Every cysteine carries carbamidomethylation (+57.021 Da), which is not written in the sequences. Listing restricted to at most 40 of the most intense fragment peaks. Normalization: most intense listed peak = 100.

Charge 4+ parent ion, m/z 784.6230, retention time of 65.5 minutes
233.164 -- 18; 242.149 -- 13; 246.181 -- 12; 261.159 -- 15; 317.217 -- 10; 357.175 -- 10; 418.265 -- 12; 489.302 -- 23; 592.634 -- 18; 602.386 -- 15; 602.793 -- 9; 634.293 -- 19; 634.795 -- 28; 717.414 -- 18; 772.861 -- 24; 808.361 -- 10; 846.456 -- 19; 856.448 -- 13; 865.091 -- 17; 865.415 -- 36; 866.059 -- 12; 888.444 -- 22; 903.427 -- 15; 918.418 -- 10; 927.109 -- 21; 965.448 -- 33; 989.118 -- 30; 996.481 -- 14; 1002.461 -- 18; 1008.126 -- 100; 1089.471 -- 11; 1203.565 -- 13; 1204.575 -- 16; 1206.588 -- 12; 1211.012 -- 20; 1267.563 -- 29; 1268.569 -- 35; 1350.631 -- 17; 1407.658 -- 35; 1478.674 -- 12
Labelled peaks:
- internal IF-28, 233.164
- b3, 242.149
- y2, 246.181
- internal IF, 261.159
- y3, 317.217
- b4, 357.175
- y4, 418.265
- y5, 489.302
- y6, 602.386
- y7, 717.414
- y16^2+, 772.861
- y8, 846.456
- y24^3+, 865.091
- y25^3+, 903.427
- y26^3+, 927.109
- b18^2+, 965.448
- y28^3+, 989.118
- y29^3+, 1008.126
- y12, 1206.588
- y14, 1350.631
- y15, 1407.658
Leading candidate: LGADADERPCIFVFHGGSGSSEEDIATAVK, 0.99
Mods: only the fixed ones
Chemical formula: C134H207N37O48S
Mass error: +0.4 ppm
Intensity explained: 58%
Bond coverage: 17 of 29
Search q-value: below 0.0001
Source protein: fructose-bisphosphate aldolase (Esi_0138_0072, D7FJY2)
Neutral mass: 3134.463 Da
Order not fixed by the main ion series: E7-F14, G17-S18, G19-E22, V29-K30

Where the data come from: Taxonomy: Ectocarpus siliculosus. The sample: strain: Ec32; material: histones from isolated nuclei; extract: acid-extracted histones, SDS-PAGE gel band, protease digest. The enzyme used for digestion was trypsin. Run on Q Exactive HF-X, fragmented with HCD.